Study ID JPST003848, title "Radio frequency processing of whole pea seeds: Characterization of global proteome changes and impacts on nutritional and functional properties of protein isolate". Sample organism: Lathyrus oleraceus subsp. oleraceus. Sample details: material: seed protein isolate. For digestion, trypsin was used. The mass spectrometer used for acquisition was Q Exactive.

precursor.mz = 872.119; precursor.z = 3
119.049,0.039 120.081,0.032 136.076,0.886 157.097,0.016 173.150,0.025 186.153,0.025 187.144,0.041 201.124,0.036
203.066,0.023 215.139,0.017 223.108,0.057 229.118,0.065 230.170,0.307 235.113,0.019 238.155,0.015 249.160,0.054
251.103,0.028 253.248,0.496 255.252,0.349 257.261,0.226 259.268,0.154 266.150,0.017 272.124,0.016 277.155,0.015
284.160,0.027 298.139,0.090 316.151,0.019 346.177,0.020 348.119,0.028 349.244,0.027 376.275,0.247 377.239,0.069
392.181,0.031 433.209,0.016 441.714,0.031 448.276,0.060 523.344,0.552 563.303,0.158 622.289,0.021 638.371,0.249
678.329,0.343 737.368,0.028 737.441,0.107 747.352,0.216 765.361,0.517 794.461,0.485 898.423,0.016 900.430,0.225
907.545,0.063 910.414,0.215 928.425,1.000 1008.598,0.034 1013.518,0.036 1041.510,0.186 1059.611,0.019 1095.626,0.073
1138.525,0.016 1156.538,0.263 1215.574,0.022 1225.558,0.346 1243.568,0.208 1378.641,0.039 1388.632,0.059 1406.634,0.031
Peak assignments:
376.275 → y(1)+
523.344 → y(2)+
638.371 → y(3)+
737.441 → y(4)+
794.461 → y(5)+
907.545 → y(6)+
1008.598 → y(7)+
1095.626 → y(8)+
377.239 → b(1)+
448.276 → b(2)+
563.303 → b(3)+
678.329 → b(4)+
765.361 → b(5)+
928.425 → b(6)+
1041.510 → b(7)+
1156.538 → b(8)+
1243.568 → b(9)+
1406.634 → b(10)+
747.352 → b(5)-H2O+
910.414 → b(6)-H2O+
1138.525 → b(8)-H2O+
1225.558 → b(9)-H2O+
1388.632 → b(10)-H2O+
349.244 → a(1)+
737.368 → a(5)+
900.430 → a(6)+
1013.518 → a(7)+
1215.574 → a(9)+
1378.641 → a(10)+
157.097 → internal GV
187.144 → internal TI-CO
201.124 → internal IS
203.066 → internal DS
215.139 → internal TI
223.108 → internal SY-CO
229.118 → internal ID
249.160 → internal YI-CO
251.103 → internal SY
272.124 → internal GVD
277.155 → internal YI
298.139 → internal IDS-H2O
316.151 → internal IDS
392.181 → internal YID
120.081 → immonium F
136.076 → immonium Y
230.170 → tag ion
Sequence: (tmt)-FADDSYIDSYISTIGVDFK(tmt)
Match confidence: 65%
Not ruled out: (tmt)-FADDSYLDSYISTIGVDFK(tmt) (confidence 35%)
The sequence fits with Ile and with Leu.
Neutral mass: 2613.335 Da